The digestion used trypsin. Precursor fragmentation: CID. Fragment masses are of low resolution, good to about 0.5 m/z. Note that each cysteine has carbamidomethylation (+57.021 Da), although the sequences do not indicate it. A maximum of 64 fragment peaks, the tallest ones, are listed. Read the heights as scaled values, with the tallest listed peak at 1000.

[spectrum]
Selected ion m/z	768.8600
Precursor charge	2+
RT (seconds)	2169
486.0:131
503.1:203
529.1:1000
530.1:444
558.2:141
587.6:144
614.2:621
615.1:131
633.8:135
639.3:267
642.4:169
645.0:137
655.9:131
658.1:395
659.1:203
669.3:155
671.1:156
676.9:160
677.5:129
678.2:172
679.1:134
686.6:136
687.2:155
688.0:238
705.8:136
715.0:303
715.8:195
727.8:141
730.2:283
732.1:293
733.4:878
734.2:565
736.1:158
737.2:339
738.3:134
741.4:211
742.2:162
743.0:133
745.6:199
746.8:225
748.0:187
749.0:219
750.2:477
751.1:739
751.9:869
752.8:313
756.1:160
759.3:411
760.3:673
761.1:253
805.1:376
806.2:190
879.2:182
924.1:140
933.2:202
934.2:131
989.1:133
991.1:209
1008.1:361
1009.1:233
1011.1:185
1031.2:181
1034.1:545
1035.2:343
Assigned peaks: {"529.1": "y5", "658.1": "y6 +E", "805.1": "y7 +F", "933.2": "y8 +Q", "1034.1": "y9 +T", "733.4": "y13²⁺", "503.1": "b5", "732.1": "b7 +TQ", "879.2": "b8 +F", "1008.1": "b9 +E", "486.0": "b5-NH3", "530.1": "y5 M+1", "659.1": "y6 M+1", "806.2": "y7 M+1", "934.2": "y8 M+1", "1009.1": "b9 M+1", "1035.2": "y9 M+1"}
Best candidate: ANM[+15.9949]AVTQFEPADAR (90%)
Modified residues: oxidation on M3
Mass error: +1.0 ppm
Intensity explained: 34%
Cleavages seen: 6 of 13
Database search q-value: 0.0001
Measured neutral mass: 1535.705 Da